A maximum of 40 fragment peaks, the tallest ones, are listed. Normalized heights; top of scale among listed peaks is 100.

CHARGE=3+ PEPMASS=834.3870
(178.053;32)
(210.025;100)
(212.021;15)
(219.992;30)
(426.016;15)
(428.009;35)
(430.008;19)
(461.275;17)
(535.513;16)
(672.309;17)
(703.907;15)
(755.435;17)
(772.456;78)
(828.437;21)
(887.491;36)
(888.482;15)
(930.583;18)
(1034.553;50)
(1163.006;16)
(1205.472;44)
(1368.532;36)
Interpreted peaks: 461.275: y4+; 772.456: y7+ +PTL; 887.491: y8+ +D; 1034.553: y9+ +F; 672.309: b7+; 1205.472: b12+; 1368.532: b13+ +Y; 755.435: y7-NH3+
Likeliest peptide: GGREGTNSSEDDYVFDPTLSVQK (90%)
Modified residues: none | Molecular formula: C105H161N29O42 | Theoretical neutral mass: 2500.1354 Da | Error: +1.5 ppm | Matched intensity: 46% | Bond coverage: 7 of 22 | Neutral mass: 2500.139 Da | Termini: one end was not made by the enzyme | Residues whose order the peaks leave open: G1-N7, S8-D12, P17-L19, S20-K23

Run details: The study covers Leishmania tarentolae and Trypanosoma cruzi cruzi. Peptides were produced with trypsin as the protease. Spectra were acquired on Q Exactive.